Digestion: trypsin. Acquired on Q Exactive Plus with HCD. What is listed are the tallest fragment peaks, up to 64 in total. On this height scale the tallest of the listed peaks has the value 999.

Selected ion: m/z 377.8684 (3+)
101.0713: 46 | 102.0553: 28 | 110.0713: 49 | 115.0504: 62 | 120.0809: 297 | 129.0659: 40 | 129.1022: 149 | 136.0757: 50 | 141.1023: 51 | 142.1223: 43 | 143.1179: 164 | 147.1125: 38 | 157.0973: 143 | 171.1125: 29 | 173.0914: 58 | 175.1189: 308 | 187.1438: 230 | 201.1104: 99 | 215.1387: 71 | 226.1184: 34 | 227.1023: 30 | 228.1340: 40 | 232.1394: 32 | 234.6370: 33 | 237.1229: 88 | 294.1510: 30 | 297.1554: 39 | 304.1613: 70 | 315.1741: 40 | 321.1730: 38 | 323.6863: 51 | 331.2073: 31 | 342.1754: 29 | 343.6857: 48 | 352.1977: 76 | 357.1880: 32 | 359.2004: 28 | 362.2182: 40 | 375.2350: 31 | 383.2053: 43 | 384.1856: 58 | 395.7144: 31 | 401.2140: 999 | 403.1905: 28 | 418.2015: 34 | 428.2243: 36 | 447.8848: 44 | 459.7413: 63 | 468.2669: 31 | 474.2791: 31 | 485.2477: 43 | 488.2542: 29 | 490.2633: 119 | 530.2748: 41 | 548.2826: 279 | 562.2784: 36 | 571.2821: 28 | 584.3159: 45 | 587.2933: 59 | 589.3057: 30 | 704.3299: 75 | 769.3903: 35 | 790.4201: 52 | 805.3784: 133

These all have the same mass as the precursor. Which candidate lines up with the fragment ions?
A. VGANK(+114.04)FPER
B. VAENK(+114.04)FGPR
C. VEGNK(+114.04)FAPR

VGANK(+114.04)FPER, option A.

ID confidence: confident, 99%
What each peak is:
175.1189 y1
304.1613 y2
401.2140 y3
201.1104 y3 2+
548.2826 y4
790.4201 y5
395.7144 y5 2+
488.2542 y7 2+
157.0973 b2
228.1340 b3
342.1754 b4
584.3159 b5
383.2053 y3-H2O
384.1856 y3-NH3
530.2748 y4-H2O
357.1880 b6-H2O 2+
129.1022 a2
101.0713 internal GA-CO
129.0659 internal GA
227.1023 internal PE
428.2243 internal ANK(+114.04)
485.2477 internal GANK(+114.04)
102.0553 immonium E
120.0809 immonium F